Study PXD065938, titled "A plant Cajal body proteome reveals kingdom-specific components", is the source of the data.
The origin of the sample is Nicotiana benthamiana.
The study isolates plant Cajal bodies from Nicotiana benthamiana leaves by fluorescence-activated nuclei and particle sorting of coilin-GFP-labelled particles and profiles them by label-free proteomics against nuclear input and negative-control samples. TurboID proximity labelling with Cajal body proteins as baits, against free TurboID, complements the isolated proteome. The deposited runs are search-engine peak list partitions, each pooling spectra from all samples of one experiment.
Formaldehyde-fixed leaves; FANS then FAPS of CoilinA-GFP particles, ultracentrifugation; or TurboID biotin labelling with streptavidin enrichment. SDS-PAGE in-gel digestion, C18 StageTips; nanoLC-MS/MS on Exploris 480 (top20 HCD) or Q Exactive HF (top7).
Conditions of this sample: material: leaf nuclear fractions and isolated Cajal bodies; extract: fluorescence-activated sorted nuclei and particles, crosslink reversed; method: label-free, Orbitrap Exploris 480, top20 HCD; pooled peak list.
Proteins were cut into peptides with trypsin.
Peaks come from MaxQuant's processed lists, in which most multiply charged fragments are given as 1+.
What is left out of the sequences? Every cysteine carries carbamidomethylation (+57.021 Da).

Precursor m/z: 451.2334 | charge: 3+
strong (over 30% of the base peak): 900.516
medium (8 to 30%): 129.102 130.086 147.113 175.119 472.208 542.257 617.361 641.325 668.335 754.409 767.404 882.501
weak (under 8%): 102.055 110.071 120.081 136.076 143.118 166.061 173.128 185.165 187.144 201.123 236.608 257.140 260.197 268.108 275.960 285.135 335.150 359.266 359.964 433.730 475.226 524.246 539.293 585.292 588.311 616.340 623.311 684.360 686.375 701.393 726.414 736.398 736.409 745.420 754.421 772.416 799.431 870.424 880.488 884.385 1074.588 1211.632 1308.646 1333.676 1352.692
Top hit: [Delta:H(2)C(2)]-NRELEVIHCR, probability 65%; else another sequence or form, probability 35%
Observed mass: 1350.678 Da
Fragment assignments:
102.055: immonium E
110.071: immonium H
175.119: y1
236.608: y3^2
335.150: y2
472.208: y3
539.293: b4
585.292: y4
668.335: b5
684.360: y5
767.404: b6
880.488: b7
1211.632: y9